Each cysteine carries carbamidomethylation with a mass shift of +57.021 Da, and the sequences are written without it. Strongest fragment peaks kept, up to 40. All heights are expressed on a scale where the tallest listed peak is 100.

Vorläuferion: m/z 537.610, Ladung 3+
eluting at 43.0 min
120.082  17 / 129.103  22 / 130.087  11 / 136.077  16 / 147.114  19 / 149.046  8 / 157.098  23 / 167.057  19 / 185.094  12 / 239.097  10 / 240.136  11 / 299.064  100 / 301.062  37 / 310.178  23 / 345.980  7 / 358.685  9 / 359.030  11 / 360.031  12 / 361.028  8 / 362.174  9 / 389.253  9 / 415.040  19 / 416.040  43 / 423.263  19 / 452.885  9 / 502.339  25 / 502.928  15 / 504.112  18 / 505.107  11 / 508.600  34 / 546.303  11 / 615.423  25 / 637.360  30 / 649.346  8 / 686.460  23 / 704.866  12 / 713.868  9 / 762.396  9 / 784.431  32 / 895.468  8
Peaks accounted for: {"y1": 147.11, "y2": 310.18, "y3": 423.26, "y5": 637.36, "y6": 784.43, "y10^2": 649.35, "y11^2": 713.87, "y12^2": 762.40, "y12^3": 508.60, "b2": 185.09, "y1-18": 129.10, "y1-17": 130.09, "y7-17": 895.47, "y11-18^2": 704.87, "a2": 157.10, "int. FVD": 362.17, "immonium F": 120.08, "immonium Y": 136.08}
Proposed sequence: SPEKQEQFVDLYK
Certainty: 99%
Formula: C73H111N17O24
Intensity explained: 41%
Protein match: Endoplasmic reticulum transmembrane helix translocase (ATP13A1, Q9HD20)
Protein's organism: Homo sapiens
Precursor neutral mass: 1609.808 Da

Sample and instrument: The sample originates from Homo sapiens. Protease: trypsin. Precursors were fragmented using HCD.